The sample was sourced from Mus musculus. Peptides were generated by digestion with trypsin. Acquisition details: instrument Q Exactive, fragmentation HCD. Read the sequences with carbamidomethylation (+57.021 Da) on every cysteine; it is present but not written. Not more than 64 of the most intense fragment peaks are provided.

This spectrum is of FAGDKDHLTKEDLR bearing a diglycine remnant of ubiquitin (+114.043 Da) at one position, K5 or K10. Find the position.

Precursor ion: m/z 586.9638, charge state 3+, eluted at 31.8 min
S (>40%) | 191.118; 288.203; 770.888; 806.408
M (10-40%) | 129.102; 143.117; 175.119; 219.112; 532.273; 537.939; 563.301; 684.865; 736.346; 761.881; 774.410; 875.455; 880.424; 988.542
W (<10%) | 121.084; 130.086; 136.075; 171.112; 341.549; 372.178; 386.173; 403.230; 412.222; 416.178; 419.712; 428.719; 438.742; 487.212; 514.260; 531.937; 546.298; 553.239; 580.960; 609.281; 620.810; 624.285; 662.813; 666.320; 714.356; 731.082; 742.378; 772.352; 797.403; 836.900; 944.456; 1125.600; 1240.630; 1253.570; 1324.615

The answer is K10, corresponding to FAGDKDHLTK[+114.0429]EDLR. Judged by y5 at 774.410, y6 at 875.455 and y7 at 988.542, the fit is to K10 and not to K5.

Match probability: 99%
Assignments: 175.119 (y1), 288.203 (y2), 403.230 (y3), 532.273 (y4), 774.410 (y5), 875.455 (y6), 988.542 (y7), 1125.600 (y8), 563.301 (y8^2+), 1240.630 (y9), 684.865 (y10^2+), 742.378 (y11^2+), 770.888 (y12^2+), 806.408 (y13^2+), 537.939 (y13^3+), 219.112 (b2), 386.173 (b7^2+), 736.346 (b12^2+), 514.260 (y4-H2O), 761.881 (y12-H2O^2+), 797.403 (y13-H2O^2+), 191.118 (a2), 580.960 (precursor-H2O^3+), 416.178 (int(GDKD)), 487.212 (int(K[+114.0429]ED))